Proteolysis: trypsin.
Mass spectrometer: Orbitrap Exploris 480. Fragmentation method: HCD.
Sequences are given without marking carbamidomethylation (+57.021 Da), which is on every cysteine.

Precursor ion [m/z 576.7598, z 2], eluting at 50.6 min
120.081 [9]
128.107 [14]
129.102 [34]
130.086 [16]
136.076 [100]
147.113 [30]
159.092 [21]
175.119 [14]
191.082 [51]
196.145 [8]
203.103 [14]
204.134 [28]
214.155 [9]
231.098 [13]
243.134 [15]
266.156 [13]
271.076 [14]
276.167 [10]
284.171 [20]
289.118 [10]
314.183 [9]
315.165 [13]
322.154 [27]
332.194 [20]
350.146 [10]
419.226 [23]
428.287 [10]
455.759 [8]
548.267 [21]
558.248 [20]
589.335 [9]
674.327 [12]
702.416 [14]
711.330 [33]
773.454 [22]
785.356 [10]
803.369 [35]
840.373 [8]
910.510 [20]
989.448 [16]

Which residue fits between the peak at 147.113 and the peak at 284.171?
Gap of 137.058 observed, consistent with residue mass 137.059 for histidine (H).

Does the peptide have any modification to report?
Nope.

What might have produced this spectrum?
YWENEFHK
Assignment confidence: very strong

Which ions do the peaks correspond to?
120.081 (imm(F)); 129.102 (y1-H2O+); 130.086 (y1-NH3+); 136.076 (imm(Y)); 147.113 (y1+); 159.092 (imm(W)); 284.171 (y2+); 322.154 (a2+); 350.146 (b2+); 674.327 (y5+); 785.356 (y6-H2O+); 803.369 (y6+); 989.448 (y7+)

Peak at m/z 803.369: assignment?
m/z 803.369 is labelled y6+, which refers to the last 6 residues (ENEFHK), charge 1+.